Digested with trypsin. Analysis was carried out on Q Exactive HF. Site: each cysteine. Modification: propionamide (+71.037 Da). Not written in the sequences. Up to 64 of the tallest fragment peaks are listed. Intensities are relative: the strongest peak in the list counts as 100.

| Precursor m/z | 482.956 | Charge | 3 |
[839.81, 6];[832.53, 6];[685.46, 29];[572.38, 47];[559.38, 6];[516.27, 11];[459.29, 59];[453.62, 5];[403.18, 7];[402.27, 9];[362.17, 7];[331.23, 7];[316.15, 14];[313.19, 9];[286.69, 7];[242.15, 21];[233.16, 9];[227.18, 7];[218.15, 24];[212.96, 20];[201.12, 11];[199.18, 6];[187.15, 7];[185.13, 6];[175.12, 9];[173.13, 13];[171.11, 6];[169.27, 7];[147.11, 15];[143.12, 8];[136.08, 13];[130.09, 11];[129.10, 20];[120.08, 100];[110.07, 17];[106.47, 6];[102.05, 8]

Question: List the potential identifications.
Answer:
1. LSSLDVFLIGAIAK, probability 0.99

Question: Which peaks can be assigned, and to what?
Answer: 120.08 imm(F); 129.10 y1-18; 130.09 y1-17; 143.12 internal-IG-28; 147.11 y1; 171.11 internal-IG; 173.13 a2; 185.13 internal-AI; 199.18 internal-LI-28; 201.12 b2; 218.15 y2; 227.18 internal-LI; 242.15 internal-IGA; 286.69 y6^2; 316.15 internal-SLD; 331.23 y3; 362.17 internal-DVF; 402.27 y4; 459.29 y5; 516.27 b5; 572.38 y6; 685.46 y7; 832.53 y8